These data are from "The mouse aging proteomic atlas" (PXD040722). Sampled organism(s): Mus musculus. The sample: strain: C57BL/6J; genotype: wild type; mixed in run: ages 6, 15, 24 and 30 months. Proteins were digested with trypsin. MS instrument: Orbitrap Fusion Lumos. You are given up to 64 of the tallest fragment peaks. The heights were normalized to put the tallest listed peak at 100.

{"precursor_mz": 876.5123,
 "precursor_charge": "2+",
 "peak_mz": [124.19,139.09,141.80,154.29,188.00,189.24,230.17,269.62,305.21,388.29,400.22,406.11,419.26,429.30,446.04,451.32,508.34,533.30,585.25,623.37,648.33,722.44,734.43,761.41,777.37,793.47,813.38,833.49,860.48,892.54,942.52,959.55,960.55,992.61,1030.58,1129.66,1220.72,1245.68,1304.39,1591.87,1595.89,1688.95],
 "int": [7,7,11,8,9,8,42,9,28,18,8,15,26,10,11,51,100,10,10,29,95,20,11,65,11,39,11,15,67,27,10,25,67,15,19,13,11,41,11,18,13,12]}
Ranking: {"(+304.21)-NNDLVVAVN(+0.98)GK(+304.21)": "99%"}
PTMs: a TMTpro tag on the N-terminus, deamidation on N9 and a TMTpro tag on K11
Chemical formula: C64[13C]14H132N16[15N]4O24
Calculated mass: 1751.0074 Da
Precursor error: +1.5 ppm
Backbone bonds with an ion: 10 of 10
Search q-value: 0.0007
Protein match: Na(+)/H(+) exchange regulatory cofactor NHE-RF3 (Pdzk1, Q9JIL4)
Order not shown by the fragments: none
Peak labels: y1 (451.32), y2 (508.34), y3 (623.37), y4 (722.44), y5 (793.47), y6 (892.54), b1 (419.26), b2 (533.30), b3 (648.33), b4 (761.41), b5 (860.48), b6 (959.55), b7 (1030.58), b8 (1129.66), b6-NH3 (942.52), tag ion (305.21)